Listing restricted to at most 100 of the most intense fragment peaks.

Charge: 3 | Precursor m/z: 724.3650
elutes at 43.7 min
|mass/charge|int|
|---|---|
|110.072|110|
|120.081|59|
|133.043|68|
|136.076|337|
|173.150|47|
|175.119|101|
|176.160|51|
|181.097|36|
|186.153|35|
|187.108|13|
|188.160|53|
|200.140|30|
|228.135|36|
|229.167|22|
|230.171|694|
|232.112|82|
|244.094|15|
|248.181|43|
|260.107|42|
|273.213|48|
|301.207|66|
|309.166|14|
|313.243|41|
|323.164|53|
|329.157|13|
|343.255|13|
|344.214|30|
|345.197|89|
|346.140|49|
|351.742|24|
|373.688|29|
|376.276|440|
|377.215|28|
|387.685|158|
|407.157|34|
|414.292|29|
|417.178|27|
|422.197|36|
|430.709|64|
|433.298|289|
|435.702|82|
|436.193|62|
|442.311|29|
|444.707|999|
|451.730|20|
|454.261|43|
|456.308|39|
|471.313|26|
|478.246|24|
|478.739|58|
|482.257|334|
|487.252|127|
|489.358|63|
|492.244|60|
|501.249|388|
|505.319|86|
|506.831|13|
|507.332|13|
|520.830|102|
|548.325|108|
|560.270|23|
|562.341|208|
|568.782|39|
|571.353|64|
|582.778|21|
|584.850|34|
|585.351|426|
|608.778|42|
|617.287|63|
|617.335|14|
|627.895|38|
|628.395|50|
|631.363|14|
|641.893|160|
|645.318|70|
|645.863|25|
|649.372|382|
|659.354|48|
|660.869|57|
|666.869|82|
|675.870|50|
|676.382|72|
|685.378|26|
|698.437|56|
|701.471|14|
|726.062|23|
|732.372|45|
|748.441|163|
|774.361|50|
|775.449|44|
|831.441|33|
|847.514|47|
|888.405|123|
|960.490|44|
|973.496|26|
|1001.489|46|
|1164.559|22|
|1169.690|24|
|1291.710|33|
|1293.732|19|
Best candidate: [TMT6plex]-DHYENLYC[Carbamidomethyl]VVSGEK[TMT6plex] 0.99
Chemical formula: C90[13C]8H149N21[15N]2O30S
Mass error: -1.8 ppm
Intensity explained: 61%
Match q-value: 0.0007
Observed mass: 2170.073 Da
Order not shown by the fragments: none
Annotation:
imm. H 110.072
imm. C(cam) 133.043
imm. Y 136.076
internal VS 187.108
internal NL-CO 200.140
internal NL 228.135
cleaved tag 230.171
internal C[Carbamidomethyl]V-CO 232.112
internal EN 244.094
internal C[Carbamidomethyl]V 260.107
b3++ 323.164
b1 345.197
y1 376.276
b4++ 387.685
internal YEN 407.157
b5-H2O++ 435.702
b5-NH3++ 436.193
b5++ 444.707
a2 454.261
b2 482.257
b6-H2O++ 492.244
b6++ 501.249
y2 505.319
y3 562.341
b7++ 582.778
y4-H2O 631.363
b3 645.318
y4 649.372
y5 748.441
b4 774.361
y6 847.514
b5 888.405
a6 973.496
b6 1001.489
b7 1164.559

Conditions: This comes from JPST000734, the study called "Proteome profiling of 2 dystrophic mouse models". In terms of species, the sample is from Mus musculus. Conditions of this sample: strain: C57BL/6 background; material: tibialis anterior muscle; health: mixed: healthy and Duchenne muscular dystrophy models; time: 16 weeks of age; multiplexed genotypes: wild type, mdx, mdx52 (3 mice each); fraction: IEF fraction 55. The proteins had been digested by trypsin. Precursors were fragmented using HCD; instrument: Q Exactive.